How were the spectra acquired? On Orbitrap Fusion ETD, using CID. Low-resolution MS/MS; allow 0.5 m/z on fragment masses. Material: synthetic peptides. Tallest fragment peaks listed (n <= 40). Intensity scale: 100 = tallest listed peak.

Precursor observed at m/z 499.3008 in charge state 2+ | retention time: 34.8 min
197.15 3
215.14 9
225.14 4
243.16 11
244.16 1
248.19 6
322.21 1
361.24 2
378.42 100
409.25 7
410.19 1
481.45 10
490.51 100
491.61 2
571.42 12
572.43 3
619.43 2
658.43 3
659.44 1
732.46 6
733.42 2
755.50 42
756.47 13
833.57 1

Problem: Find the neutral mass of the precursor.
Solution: 996.587 Da, the result of (m/z minus 1.00728) times 2.

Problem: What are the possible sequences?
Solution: ELPSPLITK - 99%

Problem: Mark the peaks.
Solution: 215.14 [a2] | 225.14 [b2-H2O] | 243.16 [b2] | 248.19 [y2] | 322.21 [b3-H2O] | 361.24 [y3] | 378.42 [y7²⁺] | 409.25 [b4-H2O] | 490.51 [p-H2O²⁺] | 571.42 [y5] | 572.43 [y5 13C] | 619.43 [b6-H2O] | 658.43 [y6] | 659.44 [y6 13C] | 732.46 [b7-H2O] | 733.42 [b7-H2O 13C] | 755.50 [y7] | 756.47 [y7 13C] | 833.57 [b8-H2O]

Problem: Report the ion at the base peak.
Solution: m/z: 378.42 | Ion: y7²⁺ | Description: the last 7 residues (PSPLITK), charge 2+

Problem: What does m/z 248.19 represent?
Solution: Peak m/z 248.19 -> y2: the last 2 residues (TK), charge 1+.